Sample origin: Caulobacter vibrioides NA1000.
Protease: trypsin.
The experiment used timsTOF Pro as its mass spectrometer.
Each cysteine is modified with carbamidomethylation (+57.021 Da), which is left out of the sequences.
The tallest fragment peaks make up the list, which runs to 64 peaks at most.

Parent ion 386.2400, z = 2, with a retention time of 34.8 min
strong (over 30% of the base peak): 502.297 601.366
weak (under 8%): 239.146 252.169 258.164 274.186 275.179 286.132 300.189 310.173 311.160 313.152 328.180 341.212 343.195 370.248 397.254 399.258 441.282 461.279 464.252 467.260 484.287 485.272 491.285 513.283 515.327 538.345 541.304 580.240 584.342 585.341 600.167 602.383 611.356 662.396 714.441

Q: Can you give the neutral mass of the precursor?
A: With 1.00728 as the proton mass, (m/z − 1.00728) × 2 = 770.465 Da.

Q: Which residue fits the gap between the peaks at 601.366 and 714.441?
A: The spacing comes out at 113.075. That corresponds to leucine or isoleucine (L/I), residue mass 113.084.

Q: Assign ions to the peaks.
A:
252.169: b3-18
274.186: y2
370.248: y3-17
484.287: y4-18
485.272: y4-17
502.297: y4
584.342: y5-17
601.366: y5
714.441: y6

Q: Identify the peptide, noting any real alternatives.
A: GLVDLVR, very high, 99%

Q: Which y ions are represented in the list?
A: y2, y4, y5 and y6.

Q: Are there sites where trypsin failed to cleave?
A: No, none.